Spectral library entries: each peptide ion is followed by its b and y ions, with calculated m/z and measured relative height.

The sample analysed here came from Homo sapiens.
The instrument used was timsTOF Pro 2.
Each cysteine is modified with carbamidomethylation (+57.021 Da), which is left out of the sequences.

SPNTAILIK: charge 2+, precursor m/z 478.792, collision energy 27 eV
  260.197=49.0 "y2"
  373.281=39.4 "y3"
  400.183=38.2 "b4"
  471.220=21.3 "b5"
  486.365=28.9 "y4"
  557.402=22.9 "y5"
  584.304=36.1 "b6"
  658.450=20.1 "y6"
  697.388=27.3 "b7"
  772.493=100.0 "y7"
  810.472=21.3 "b8"
  869.545=24.5 "y8"

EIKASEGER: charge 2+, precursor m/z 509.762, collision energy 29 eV
  243.134=9.4 "b2"
  304.162=7.3 "y2"
  371.229=1.2 "b3"
  442.266=6.7 "b4"
  648.295=49.8 "y6"
  658.341=5.4 "b6"
  715.362=7.2 "b7"
  776.390=100.0 "y7"
  844.405=7.8 "b8"
  889.474=5.4 "y8"

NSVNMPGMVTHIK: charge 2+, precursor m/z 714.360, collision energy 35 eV
  260.197=29.4 "y2"
  301.151=38.5 "b3"
  397.256=17.4 "y3"
  415.194=42.8 "b4"
  498.303=22.1 "y4"
  546.234=17.4 "b5"
  597.372=16.7 "y5"
  643.287=17.4 "b6"
  728.412=17.7 "y6"
  785.434=26.1 "y7"
  882.487=100.0 "y8"
  930.417=17.4 "b9"
  1013.527=18.4 "y9"
  1127.570=27.1 "y10"
  1226.638=16.7 "y11"

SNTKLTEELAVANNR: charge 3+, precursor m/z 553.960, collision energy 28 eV
  287.159=17.7 "y5^2"
  403.205=25.8 "y3"
  431.225=16.4 "b4"
  452.225=20.6 "b8^2"
  474.242=100.0 "y4"
  508.767=12.9 "b9^2"
  544.285=18.4 "b10^2"
  544.309=5.7 "b5"
  573.310=69.4 "y5"
  593.819=14.0 "b11^2"
  644.347=51.0 "y6"
  645.357=46.2 "b6"
  757.432=15.3 "y7"
  774.399=12.3 "b7"
  786.921=17.7 "y14^2"
  886.474=8.3 "y8"
  903.442=69.8 "b8"
  1016.526=14.4 "b9"
  1087.563=28.0 "b10"

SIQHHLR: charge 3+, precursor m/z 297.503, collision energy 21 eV
  213.135=22.0 "y3^2"
  281.664=20.6 "y4^2"
  288.203=22.4 "y2"
  329.182=7.2 "b3"
  345.693=15.4 "y5^2"
  402.235=15.7 "y6^2"
  425.262=100.0 "y3"
  562.321=31.9 "y4"
  690.379=6.7 "y5"

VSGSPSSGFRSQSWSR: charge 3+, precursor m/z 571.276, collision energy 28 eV
  244.129=33.9 "b3"
  428.214=13.9 "b5"
  535.262=15.6 "y4"
  642.808=44.4 "y11^2"
  691.334=25.6 "y12^2"
  734.850=45.6 "y13^2"
  763.361=100.0 "y14^2"
  806.877=21.7 "y15^2"
  962.469=12.8 "b10"

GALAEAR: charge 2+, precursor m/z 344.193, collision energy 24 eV
  242.150=14.3 "b3"
  246.156=16.9 "y2"
  375.199=16.7 "y3"
  446.236=100.0 "y4"
  559.320=79.9 "y5"
  630.357=15.7 "y6"

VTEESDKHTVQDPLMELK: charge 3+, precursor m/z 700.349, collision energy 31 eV
  563.772=49.1 "b10^2"
  655.842=47.4 "y11^2"
  685.315=52.6 "b12^2"
  730.417=36.8 "y6"
  790.384=64.0 "b14^2"
  820.919=71.0 "y14^2"
  845.444=32.4 "y7"
  855.904=49.1 "b15^2"
  920.425=62.3 "b16^2"
  949.962=57.9 "y16^2"
  973.502=41.2 "y8"
  1000.486=100.0 "y17^2"
  1027.469=40.4 "b9"
  1072.571=53.5 "y9"
  1310.677=36.0 "y11"

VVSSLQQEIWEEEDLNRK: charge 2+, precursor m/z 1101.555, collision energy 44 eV
  286.176=100.0 "b3"
  486.292=78.5 "b5"
  614.351=63.1 "b6"
  645.368=60.0 "y5"
  742.409=55.4 "b7"
  774.410=46.1 "y6"
  871.452=69.2 "b8"
  903.453=52.3 "y7"
  1032.496=72.3 "y8"
  1218.575=32.3 "y9"

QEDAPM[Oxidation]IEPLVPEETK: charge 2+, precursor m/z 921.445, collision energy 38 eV
  444.173=68.8 "b4"
  603.298=93.5 "y5"
  688.261=67.5 "b6"
  801.345=62.4 "b7"
  912.504=31.2 "y8"
  930.387=13.0 "b8"
  1041.546=100.0 "y9"
  1301.666=77.9 "y11"

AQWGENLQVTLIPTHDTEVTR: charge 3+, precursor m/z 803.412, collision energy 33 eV
  200.103=33.3 "b2"
  276.167=28.4 "y2"
  386.182=19.1 "b3"
  429.209=44.1 "y7^2"
  443.204=38.2 "b4"
  528.259=93.1 "y9^2"
  572.246=43.6 "b5"
  584.801=41.2 "y10^2"
  605.325=19.6 "y5"
  641.344=50.5 "y11^2"
  686.289=23.0 "b6"
  691.867=47.1 "y12^2"
  720.352=21.1 "y6"
  741.402=25.5 "y13^2"
  799.373=38.7 "b7"
  805.431=56.4 "y14^2"
  857.411=24.0 "y7"
  861.973=35.3 "y15^2"
  918.994=43.6 "y16^2"
  927.432=17.2 "b8"
  958.459=23.5 "y8"
  983.516=37.3 "y17^2"
  1012.026=69.1 "y18^2"
  1017.500=10.3 "b18^2"
  1026.500=20.1 "b9"
  1055.512=19.1 "y9"
  1105.066=100.0 "y19^2"
  1168.596=21.6 "y10"
  1281.680=26.0 "y11"

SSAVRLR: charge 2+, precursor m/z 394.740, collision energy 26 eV
  246.108=37.6 "b3"
  288.203=100.0 "y2"
  345.177=15.1 "b4"
  444.304=19.8 "y3"
  501.278=91.6 "b5"
  543.373=35.5 "y4"
  614.362=64.7 "b6"
  614.410=49.9 "y5"
  701.442=47.1 "y6"

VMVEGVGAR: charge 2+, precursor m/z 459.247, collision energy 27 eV
  231.116=49.3 "b2"
  402.246=54.1 "y4"
  459.227=44.5 "b4"
  459.267=37.0 "y5"
  588.310=54.8 "y6"
  672.339=17.8 "b7"
  687.378=65.1 "y7"
  818.419=100.0 "y8"